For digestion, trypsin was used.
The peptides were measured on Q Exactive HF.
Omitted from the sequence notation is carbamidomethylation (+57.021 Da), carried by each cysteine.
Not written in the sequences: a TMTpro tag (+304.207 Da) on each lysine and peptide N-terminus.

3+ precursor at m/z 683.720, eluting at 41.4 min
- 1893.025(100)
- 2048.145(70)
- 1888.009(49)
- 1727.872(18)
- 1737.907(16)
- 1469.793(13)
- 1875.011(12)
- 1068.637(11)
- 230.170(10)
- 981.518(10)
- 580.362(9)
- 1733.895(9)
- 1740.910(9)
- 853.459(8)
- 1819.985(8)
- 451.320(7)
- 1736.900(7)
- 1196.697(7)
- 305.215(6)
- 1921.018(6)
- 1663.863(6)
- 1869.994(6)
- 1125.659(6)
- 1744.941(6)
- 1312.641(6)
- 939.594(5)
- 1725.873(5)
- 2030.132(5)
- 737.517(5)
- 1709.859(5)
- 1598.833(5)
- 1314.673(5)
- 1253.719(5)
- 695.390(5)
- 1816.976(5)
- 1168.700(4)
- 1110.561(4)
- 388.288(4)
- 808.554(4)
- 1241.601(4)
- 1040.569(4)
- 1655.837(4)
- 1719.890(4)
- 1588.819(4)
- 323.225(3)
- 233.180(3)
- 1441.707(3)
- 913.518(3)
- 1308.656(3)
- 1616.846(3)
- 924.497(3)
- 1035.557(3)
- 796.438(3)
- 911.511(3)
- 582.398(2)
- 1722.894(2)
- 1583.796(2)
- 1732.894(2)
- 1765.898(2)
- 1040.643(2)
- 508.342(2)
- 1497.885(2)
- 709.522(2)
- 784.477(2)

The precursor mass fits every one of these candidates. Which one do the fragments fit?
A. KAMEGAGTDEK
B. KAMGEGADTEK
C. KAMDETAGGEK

Answer: A

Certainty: confident, 99%
Labelled peaks: b9 1469.793; b4 1068.637; y7 981.518; y2 580.362; y5 853.459; y1 451.320; b6 1196.697; cleaved tag 305.215; b5 1125.659; y10 1312.641; b3 939.594; b1 737.517; b10 1598.833; b7 1253.719; y3 695.390; a6 1168.700; y8 1110.561; b2 808.554; y9 1241.601; y6 924.497; y4 796.438; a4 1040.643; a1 709.522